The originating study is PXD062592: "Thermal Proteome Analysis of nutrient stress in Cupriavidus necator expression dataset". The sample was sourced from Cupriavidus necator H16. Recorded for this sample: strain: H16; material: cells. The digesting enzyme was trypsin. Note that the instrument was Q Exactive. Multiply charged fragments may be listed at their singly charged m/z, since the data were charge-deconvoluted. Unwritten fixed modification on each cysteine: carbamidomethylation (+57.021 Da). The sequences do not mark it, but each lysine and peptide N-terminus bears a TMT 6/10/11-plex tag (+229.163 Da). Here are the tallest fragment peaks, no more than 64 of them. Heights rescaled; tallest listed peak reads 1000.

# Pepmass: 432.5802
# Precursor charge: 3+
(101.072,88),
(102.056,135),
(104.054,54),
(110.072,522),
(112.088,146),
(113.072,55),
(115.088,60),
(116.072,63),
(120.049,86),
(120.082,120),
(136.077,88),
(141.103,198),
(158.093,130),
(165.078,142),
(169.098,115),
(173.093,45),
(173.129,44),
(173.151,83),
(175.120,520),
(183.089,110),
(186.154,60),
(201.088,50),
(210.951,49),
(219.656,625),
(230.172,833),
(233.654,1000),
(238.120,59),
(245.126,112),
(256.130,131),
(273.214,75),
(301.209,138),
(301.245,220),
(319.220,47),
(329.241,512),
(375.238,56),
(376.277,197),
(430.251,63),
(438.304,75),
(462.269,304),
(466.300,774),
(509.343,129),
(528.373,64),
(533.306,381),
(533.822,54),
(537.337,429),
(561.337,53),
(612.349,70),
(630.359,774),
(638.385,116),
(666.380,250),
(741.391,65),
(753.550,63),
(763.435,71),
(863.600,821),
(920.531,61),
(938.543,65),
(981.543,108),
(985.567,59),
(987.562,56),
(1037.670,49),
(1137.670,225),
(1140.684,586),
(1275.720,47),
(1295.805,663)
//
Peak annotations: 175.120 y1, 375.238 y3, 462.269 y4, 533.306 y5, 630.359 y6, 329.241 b1, 466.300 b2, 233.654 b2(2+), 537.337 b3, 666.380 b4, 763.435 b5, 158.093 y1-17, 245.126 y2-17, 612.349 y6-18, 741.391 y7-18, 301.245 a1, 438.304 a2, 509.343 a3, 638.385 a4, 141.103 int PA-28, 169.098 int PA, 173.093 int AE-28, 201.088 int AE, 238.120 int PAS-18, 256.130 int PAS, 102.056 immonium E, 110.072 immonium H, 112.088 immonium R-17, 230.172 tag ion
Top candidate: VHAEPASLSR
Match confidence: almost certain
Precursor error: -0.7 ppm; Cleavages seen: 8 of 9; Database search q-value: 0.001; Protein: Deoxyguanosinetriphosphate triphosphohydrolase-like protein (dgt, Q0K670); Species: Cupriavidus necator; Stretches of unproven order: L8-S9